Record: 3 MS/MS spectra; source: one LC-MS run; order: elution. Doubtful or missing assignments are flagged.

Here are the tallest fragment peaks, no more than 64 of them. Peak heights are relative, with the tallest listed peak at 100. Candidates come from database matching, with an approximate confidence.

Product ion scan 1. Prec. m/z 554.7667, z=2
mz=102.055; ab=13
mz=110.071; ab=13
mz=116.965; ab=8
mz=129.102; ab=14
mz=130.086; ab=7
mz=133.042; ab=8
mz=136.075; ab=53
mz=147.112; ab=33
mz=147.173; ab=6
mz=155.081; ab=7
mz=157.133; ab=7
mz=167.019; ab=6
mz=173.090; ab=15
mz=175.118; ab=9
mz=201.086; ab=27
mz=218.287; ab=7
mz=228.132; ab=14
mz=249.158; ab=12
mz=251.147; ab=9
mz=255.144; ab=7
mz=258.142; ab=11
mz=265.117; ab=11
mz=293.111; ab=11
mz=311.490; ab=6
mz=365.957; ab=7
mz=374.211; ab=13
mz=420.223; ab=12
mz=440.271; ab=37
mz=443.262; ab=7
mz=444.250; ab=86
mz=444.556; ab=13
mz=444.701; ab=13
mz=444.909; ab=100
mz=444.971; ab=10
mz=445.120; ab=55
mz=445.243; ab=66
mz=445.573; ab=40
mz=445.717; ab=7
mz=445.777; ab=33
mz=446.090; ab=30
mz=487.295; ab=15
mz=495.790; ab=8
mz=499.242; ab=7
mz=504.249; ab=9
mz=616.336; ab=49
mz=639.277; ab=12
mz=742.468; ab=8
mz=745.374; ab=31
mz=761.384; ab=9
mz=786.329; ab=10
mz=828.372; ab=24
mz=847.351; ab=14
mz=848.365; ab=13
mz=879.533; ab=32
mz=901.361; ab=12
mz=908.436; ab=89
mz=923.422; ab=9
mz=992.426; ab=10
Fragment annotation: nothing assigned
Interpretation: unknown

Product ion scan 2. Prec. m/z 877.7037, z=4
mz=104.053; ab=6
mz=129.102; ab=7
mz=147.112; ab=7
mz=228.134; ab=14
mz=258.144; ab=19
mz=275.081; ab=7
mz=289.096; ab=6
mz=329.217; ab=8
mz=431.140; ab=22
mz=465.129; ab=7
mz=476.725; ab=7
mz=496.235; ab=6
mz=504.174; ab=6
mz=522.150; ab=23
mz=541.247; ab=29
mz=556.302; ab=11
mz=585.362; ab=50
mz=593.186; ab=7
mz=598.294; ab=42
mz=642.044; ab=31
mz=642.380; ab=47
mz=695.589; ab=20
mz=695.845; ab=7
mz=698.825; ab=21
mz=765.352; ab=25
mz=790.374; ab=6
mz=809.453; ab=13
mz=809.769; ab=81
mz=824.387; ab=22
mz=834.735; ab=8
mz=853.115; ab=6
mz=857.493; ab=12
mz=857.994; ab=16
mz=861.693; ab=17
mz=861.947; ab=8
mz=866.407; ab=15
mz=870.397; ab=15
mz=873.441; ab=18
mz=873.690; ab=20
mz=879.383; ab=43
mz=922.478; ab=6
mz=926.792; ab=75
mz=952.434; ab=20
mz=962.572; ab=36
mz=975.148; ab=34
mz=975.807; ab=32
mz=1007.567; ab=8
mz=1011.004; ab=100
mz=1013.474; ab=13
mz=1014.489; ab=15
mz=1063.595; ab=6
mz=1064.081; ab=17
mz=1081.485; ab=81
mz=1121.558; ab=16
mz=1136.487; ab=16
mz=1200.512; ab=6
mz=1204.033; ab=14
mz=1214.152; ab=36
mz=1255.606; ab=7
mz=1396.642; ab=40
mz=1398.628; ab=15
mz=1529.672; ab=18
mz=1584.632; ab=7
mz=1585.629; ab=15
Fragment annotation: [(104.053, "imm(M)"), (129.102, "y1-H2O"), (147.112, "y1"), (476.725, "b8++"), (504.174, "internal-PGM[+15.9949]SD"), (541.247, "b9++"), (585.362, "y5"), (598.294, "b5"), (642.044, "y17+++"), (642.380, "y17+++ isotope"), (809.769, "y22+++"), (824.387, "b7"), (857.493, "y15++"), (857.994, "y15++ isotope"), (861.693, "precursor-CH4SO++++"), (861.947, "precursor-CH4SO++++ isotope"), (873.441, "precursor-NH3++++"), (873.690, "precursor-NH3++++ isotope"), (952.434, "b8"), (962.572, "y17++"), (975.148, "b26+++"), (1007.567, "y9"), (1063.595, "y19++"), (1081.485, "b9"), (1214.152, "y22++"), (1584.632, "b14")]
Interpretation: SRQPEPEQEPGM[+15.9949]SDPLPKPLRDPLPDPLLDK [highly likely, 90%]

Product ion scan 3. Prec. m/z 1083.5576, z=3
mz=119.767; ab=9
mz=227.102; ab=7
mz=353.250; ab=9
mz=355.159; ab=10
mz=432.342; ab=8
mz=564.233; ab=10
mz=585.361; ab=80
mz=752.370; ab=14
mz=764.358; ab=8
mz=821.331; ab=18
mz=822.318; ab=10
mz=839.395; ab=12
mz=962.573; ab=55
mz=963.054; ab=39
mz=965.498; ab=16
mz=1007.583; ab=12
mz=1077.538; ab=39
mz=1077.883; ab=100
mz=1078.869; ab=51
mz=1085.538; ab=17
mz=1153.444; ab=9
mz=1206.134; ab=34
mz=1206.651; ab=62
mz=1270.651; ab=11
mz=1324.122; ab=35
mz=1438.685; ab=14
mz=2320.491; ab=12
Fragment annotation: [(227.102, "internal-PE"), (355.159, "b3"), (564.233, "b5-NH3"), (585.361, "y5"), (821.331, "b7-NH3"), (962.573, "y17++"), (965.498, "y26+++"), (1007.583, "y9"), (1077.538, "precursor-H2O+++"), (1077.883, "precursor-NH3+++"), (1206.134, "y22++"), (1270.651, "y23++"), (1324.122, "b24-NH3++")]
Interpretation: QPEPEQEPGMSDPLPKPLRDPLPDPLLDK [about even, 60%]; else another sequence or form [about even, 40%]

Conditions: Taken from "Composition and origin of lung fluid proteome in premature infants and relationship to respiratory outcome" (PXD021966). organism=Homo sapiens. Conditions of this sample: material: tracheal aspirate; clinical group: intubated premature infant with lung injury. Proteins were digested with trypsin. Acquisition details: instrument Q Exactive, fragmentation HCD.